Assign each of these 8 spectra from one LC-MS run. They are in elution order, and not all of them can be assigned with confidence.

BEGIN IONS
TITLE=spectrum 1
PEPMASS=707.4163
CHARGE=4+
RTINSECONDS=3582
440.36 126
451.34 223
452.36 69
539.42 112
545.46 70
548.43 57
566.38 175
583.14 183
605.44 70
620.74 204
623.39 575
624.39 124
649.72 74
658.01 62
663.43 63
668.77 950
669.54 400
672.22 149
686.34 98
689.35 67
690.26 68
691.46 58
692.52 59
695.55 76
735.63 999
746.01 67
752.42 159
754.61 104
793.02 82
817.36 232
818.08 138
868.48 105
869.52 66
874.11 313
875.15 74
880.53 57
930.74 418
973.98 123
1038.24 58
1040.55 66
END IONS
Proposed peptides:
- [+304.2071]-QVGN[+0.9840]VTK[+304.2071]PTVIISQEGDK[+304.2071] | 0.65
- [+304.2071]-Q[+0.9840]VGNVTK[+304.2071]PTVIISQEGDK[+304.2071] | 0.30
The doubt is over which residue is modified.
Peak labels under the best match:
  451.34 y1
  452.36 y1 isotope
  548.43 y2-H2O
  566.38 y2
  605.44 y3-H2O
  623.39 y3
  624.39 y3 isotope
  668.77 b7 2+
  686.34 b4-H2O
  746.01 y11 2+
  752.42 y4
  817.36 b10 2+
  874.11 b11 2+
  880.53 y5
  930.74 b12 2+
  973.98 b13 2+
  1038.24 b14 2+

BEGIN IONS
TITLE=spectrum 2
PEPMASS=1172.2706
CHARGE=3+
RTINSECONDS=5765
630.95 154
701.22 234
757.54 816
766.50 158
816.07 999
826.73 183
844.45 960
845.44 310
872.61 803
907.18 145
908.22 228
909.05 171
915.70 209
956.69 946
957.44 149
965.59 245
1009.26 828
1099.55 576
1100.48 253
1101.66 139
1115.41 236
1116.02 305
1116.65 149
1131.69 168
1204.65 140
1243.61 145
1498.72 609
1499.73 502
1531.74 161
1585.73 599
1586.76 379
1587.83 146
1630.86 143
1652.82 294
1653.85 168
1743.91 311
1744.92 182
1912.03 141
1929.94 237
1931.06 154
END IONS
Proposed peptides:
- [+304.2071]-AN[+0.9840]NNIDALEASIVISVSPSAGSPSAPGSSMPIR | 0.30
- [+304.2071]-ANN[+0.9840]NIDALEASIVISVSPSAGSPSAPGSSMPIR | 0.30
- [+304.2071]-ANNN[+0.9840]IDALEASIVISVSPSAGSPSAPGSSMPIR | 0.25
The doubt is over which residue is modified.
Peak labels under the best match:
  630.95 b9 2+
  766.50 b12 2+
  816.07 b13 2+
  844.45 y8
  845.44 y8 isotope
  872.61 b14 2+
  956.69 b16-H2O 2+
  965.59 b16 2+
  1009.26 b17 2+
  1099.55 y11
  1100.48 y11 isotope
  1131.69 b8
  1243.61 y13
  1498.72 y16
  1499.73 y16 isotope
  1531.74 b12
  1585.73 y17
  1586.76 y17 isotope
  1630.86 b13
  1743.91 b14
  1744.92 b14 isotope
  1912.03 b16-H2O
  1929.94 b16
  1931.06 b16 isotope

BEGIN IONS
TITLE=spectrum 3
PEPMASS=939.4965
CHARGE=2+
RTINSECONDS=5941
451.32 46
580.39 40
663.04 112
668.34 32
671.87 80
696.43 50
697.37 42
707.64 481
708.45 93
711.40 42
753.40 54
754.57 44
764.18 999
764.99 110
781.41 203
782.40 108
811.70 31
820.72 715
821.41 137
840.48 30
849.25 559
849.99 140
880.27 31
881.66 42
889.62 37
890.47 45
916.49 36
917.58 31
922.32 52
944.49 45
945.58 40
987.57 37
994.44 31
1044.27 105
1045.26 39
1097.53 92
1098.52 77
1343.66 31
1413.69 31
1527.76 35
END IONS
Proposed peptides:
- [+304.2071]-YEAIYPETAAILGY | 0.90
Peak labels:
  668.34 b3
  753.40 a4
  781.41 b4
  782.40 b4 isotope
  944.49 b5
  1097.53 y10
  1098.52 y10 isotope
  1413.69 b10

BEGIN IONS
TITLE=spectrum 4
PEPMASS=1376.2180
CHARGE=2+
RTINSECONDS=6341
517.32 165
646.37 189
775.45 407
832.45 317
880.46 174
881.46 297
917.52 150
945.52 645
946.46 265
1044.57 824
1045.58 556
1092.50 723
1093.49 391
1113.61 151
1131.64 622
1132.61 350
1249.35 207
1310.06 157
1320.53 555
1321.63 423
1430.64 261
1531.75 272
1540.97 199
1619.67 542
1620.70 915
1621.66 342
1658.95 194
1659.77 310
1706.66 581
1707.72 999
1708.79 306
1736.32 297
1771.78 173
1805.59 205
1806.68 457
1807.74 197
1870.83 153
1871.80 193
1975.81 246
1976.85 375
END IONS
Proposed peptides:
- [+304.2071]-LVEEGIVSPSDLDLVMSEGLGMR via the M+1 peak | 0.99
Peak labels:
  517.32 b2
  646.37 b3
  775.45 b4
  832.45 b5
  880.46 y8
  917.52 a6
  945.52 b6
  946.46 b6 isotope
  1044.57 b7
  1045.58 b7 isotope
  1092.50 y10
  1093.49 y10 isotope
  1113.61 b8-H2O
  1131.64 b8
  1132.61 b8 isotope
  1320.53 y12
  1321.63 y12 isotope
  1430.64 b11
  1619.67 y15
  1658.95 b13
  1706.66 y16
  1771.78 b14
  1975.81 y19

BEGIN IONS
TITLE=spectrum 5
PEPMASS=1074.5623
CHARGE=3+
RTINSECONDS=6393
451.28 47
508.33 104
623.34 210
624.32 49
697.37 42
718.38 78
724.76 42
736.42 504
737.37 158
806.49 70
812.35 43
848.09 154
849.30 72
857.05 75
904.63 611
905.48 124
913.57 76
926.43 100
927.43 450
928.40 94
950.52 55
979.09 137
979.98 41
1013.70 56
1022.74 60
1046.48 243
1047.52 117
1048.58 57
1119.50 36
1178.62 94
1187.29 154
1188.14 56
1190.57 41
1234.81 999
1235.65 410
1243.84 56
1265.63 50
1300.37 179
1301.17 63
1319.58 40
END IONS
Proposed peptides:
- [+304.2071]-AQNSTELAAEEYTLMSIDTIIN[+0.9840]GK[+304.2071] | 0.98
Peak labels:
  451.28 y1
  508.33 y2
  623.34 y3
  624.32 y3 isotope
  718.38 y4-H2O
  736.42 y4
  737.37 y4 isotope
  848.09 b13-H2O 2+
  857.05 b13 2+
  904.63 b14-H2O 2+
  913.57 b14 2+
  950.52 y6
  979.09 b15 2+
  1013.70 b16-H2O 2+
  1022.74 b16 2+
  1119.50 b8
  1178.62 y8
  1187.29 b19 2+
  1190.57 b9
  1234.81 b20-H2O 2+
  1243.84 b20 2+
  1265.63 y9
  1300.37 b21 2+
  1319.58 b10

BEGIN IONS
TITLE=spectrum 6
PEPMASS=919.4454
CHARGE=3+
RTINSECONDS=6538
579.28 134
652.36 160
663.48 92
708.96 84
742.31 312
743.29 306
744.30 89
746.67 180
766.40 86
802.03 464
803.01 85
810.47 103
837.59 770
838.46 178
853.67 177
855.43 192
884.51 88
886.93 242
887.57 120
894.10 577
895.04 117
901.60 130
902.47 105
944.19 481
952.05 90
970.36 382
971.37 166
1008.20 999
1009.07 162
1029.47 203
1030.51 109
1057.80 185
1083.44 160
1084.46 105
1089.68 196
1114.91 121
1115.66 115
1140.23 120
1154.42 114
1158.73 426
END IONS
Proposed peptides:
- [+304.2071]-ADPQEAINC[+57.0215]LN[+0.9840]AAIDIYTDMGR | 0.70
- [+304.2071]-ADPQEAIN[+0.9840]C[+57.0215]LNAAIDIYTDMGR | 0.10
The doubt is over which residue is modified.
Peak labels under the best match:
  579.28 y5
  742.31 y6
  766.40 b11 2+
  802.03 b12 2+
  837.59 b13 2+
  855.43 y7
  894.10 b14 2+
  970.36 y8
  971.37 y8 isotope
  1008.20 b16 2+
  1029.47 b7
  1030.51 b7 isotope
  1083.44 y9
  1084.46 y9 isotope
  1089.68 b17 2+
  1140.23 b18 2+
  1154.42 y10

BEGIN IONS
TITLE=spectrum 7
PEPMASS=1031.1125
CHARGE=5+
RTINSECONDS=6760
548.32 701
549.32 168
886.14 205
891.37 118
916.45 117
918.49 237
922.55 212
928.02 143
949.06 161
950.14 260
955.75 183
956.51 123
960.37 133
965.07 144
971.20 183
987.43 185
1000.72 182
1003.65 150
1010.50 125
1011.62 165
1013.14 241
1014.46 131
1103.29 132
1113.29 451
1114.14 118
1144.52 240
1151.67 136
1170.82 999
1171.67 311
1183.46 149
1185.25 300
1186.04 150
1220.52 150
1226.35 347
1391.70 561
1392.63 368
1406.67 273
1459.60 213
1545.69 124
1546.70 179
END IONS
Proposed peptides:
- [+304.2071]-ITVEEALAHPYLEQYYDPTDEPVAEEPFTFAM[+15.9949]ELDDLPK[+304.2071] via the M+1 peak | 0.80
- [+304.2071]-ITVEEALAHPYLEQYYDPTDEPVAEEP[+15.9949]FTFAMELDDLPK[+304.2071] via the M+1 peak | 0.05
The doubt is over which residue is modified.
Peak labels under the best match:
  548.32 y2
  549.32 y2 isotope
  886.14 b13 2+
  891.37 y5
  922.55 y13 2+
  950.14 b14 2+
  987.43 y6-NH3 or y14 2+
  1113.29 b16 2+
  1170.82 b17 2+
  1185.25 y18 2+
  1391.70 b21 2+
  1406.67 y22 2+
  1545.69 y24 2+

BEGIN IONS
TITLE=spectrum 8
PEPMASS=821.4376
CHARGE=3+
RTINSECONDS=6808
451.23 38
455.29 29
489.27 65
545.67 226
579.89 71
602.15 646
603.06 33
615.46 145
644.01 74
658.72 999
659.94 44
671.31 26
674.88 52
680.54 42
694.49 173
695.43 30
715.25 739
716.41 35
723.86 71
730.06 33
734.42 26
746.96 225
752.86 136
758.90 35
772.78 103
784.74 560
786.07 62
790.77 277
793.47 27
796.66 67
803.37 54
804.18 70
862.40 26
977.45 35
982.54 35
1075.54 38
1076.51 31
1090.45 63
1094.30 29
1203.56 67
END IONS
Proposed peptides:
- [+304.2071]-LAPEEEAGGAGTPVITEIFSLG | 0.60
Peak labels:
  489.27 b2
  615.46 b10 2+
  694.49 b12 2+
  715.25 b4
  716.41 b4 isotope
  1075.54 y10
  1076.51 y10 isotope

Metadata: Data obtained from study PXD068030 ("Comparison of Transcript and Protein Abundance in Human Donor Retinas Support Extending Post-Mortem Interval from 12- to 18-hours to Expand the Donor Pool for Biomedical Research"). Sample organism: Homo sapiens. Sample conditions: material: retina (macular punch inferior to fovea); mixed in multiplex: post-mortem interval 12 h and 18 h, 7 donors; fraction: high pH fraction 24% acetonitrile. Enzymatic digestion was performed using trypsin. Precursors were fragmented using CID; instrument: Orbitrap Eclipse. Expect fragment mass errors of up to 0.5 m/z.